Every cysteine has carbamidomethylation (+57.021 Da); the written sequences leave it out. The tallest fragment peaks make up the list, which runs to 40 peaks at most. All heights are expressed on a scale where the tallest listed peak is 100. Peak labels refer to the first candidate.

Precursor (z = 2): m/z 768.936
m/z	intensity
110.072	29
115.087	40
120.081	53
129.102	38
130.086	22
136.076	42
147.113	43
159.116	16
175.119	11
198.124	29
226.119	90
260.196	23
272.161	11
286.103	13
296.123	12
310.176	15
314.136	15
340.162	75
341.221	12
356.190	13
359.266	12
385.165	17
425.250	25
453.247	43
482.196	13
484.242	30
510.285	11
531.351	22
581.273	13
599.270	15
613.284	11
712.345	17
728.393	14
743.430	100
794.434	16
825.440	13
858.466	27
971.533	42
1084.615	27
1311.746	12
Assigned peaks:
147.113 y1 +K
260.196 y2 +L
359.266 y3 +V
531.351 y5 +TA
743.430 y7 +PD
858.466 y8 +D
971.533 y9 +L
1084.615 y10 +L
1311.746 y12 +NL
226.119 b2 +PQ
340.162 b3 +N
453.247 b4 +L
794.434 b7 +LLD
129.102 y1-18
130.086 y1-17
198.124 a2
425.250 a4
272.161 int. TAV
296.123 int. PDT-18
314.136 int. PDT
341.221 int. NLL
356.190 int. QNL
484.242 int. PDTAV
Likeliest peptide: PQNLLLDPDTAVLK 99%
PTMs: none | Molecular formula: C69H117N17O22 | Theoretical neutral mass: 1535.8559 Da | Matched intensity: 68% | Bonds covered: 10 of 13 | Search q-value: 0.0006 | Measured neutral mass: 1535.857 Da

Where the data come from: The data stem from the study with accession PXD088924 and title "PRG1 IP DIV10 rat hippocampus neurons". The origin of the sample is Rattus norvegicus. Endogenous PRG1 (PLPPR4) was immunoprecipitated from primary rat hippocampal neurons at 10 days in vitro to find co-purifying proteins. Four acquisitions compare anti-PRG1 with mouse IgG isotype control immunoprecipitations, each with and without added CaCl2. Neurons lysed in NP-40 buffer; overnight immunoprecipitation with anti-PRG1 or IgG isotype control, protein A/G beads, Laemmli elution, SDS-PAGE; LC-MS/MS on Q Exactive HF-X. The sample: material: primary hippocampal neurons, immunoprecipitate; time: 10 days in vitro. The proteins underwent trypsin digestion. Mass spectrometer used: Q Exactive HF-X. Charge deconvolution was applied to those fragments whose charge was readable.